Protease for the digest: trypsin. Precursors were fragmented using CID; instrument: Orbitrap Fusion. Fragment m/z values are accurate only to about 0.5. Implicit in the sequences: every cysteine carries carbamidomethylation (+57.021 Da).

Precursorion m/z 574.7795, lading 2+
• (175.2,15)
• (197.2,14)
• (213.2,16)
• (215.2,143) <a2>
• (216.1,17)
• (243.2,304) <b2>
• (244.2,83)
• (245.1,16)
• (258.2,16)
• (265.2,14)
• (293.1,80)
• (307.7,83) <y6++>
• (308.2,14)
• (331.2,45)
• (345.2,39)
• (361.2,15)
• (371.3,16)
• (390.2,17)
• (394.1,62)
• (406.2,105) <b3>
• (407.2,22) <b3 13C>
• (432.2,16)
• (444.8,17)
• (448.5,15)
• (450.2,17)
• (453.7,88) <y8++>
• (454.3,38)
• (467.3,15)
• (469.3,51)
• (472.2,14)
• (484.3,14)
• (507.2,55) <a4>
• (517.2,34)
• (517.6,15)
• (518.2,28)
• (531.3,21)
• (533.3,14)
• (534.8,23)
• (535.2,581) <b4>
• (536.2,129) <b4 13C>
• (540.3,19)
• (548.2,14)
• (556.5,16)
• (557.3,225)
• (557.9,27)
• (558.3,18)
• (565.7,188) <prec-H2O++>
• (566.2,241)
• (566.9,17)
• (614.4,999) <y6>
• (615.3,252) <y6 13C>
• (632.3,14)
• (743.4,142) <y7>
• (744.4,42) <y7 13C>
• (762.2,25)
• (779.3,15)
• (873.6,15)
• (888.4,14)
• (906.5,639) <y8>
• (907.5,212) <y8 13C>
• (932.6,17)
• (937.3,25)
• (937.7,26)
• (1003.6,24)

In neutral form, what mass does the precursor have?
It is 1147.544 Da, since (m/z − 1.00728) × 2 gives that value.

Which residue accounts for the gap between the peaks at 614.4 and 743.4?
The two peaks differ by 129.0; this matches glutamate (E), residue mass 129.0.

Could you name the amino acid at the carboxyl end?
R, arginine.

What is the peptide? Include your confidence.
IEYEPPSGTR (near certain, 99%)